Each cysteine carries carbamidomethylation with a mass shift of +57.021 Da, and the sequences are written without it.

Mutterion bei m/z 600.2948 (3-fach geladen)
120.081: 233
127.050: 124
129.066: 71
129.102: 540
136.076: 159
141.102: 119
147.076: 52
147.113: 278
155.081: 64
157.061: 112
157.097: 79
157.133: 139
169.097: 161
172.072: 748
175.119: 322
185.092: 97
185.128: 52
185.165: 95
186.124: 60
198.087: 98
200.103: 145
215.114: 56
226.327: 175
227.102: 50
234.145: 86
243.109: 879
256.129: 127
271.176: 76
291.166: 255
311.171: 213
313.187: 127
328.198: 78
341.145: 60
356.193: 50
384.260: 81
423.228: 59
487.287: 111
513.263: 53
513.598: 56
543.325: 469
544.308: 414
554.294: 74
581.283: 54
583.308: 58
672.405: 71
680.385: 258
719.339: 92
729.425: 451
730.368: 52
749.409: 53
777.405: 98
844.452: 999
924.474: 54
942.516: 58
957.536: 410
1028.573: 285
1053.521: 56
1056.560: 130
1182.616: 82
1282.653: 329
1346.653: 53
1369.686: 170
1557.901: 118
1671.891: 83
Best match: SSSPASPENYVHPLTGR (good, 90%)
PTMs: none
Monoisotopic mass: 1797.8646 Da
Matched intensity: 20%
Backbone bonds with an ion: 8 of 16
Residues whose order the peaks leave open: P4-A5, P7-E8, Y10-V11, P13-G16
Labelled peaks: y5 (543.325); y11 (1282.653); y1 (175.119); y6 (680.385); y12 (1369.686); imm Y (136.076); y9 (1056.560); b2-H2O (157.061); b4-H2O (341.145); y8 (942.516); y14 3+ isotope (513.598); y2-NH3 (215.114); y14 3+ (513.263); a2 (147.076)

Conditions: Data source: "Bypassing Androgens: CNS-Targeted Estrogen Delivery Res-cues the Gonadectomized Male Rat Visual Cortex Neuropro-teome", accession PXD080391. The analysed material came from Rattus norvegicus. Experimental condition: strain: Brown Norway; material: visual cortex; treatment: orchiectomy. The digestion used trypsin. Instrument: Orbitrap Exploris 480.